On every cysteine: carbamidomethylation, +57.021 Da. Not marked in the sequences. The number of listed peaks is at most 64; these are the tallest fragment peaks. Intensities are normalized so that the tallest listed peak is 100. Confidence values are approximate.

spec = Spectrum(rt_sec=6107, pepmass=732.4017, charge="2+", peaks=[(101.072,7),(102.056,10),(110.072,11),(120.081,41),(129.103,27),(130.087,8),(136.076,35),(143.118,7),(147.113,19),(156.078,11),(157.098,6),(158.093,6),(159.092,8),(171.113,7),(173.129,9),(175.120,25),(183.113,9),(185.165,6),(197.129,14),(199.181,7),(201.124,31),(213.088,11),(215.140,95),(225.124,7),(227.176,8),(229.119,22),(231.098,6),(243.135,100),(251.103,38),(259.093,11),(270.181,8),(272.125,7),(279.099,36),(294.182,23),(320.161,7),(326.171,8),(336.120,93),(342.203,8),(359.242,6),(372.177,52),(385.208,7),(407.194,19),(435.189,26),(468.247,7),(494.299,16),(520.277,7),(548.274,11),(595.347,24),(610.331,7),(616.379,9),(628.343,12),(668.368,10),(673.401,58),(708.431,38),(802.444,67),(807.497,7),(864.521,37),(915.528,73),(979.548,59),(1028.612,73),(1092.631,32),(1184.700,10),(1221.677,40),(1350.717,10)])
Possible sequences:
1. IEELDGVLTSIFK 0.99
Error: -2.1 ppm | Matched intensity: 50% | Observed mass: 1462.789 Da | Residues whose order the peaks leave open: S10-I11
Matched peaks:
147.113 y1
294.182 y2
494.299 y4
595.347 y5
708.431 y6
807.497 y7
864.521 y8
979.548 y9
1092.631 y10
1221.677 y11
1350.717 y12
243.135 b2
372.177 b3
129.103 y1-18
130.087 y1-17
225.124 b2-18
215.140 a2
157.098 int(GV)
173.129 int(SI-28)
183.113 int(SI-18)
201.124 int(SI)
229.119 int(LD)
231.098 int(EE-28)
259.093 int(EE)
270.181 int(GVL)
272.125 int(DGV)
385.208 int(LDGV)
102.056 imm. E
120.081 imm. F

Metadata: Source organism: Homo sapiens. Sample conditions: material: kidney tissue; method: LC-MS/MS, Q Exactive HF. Frag. method: HCD.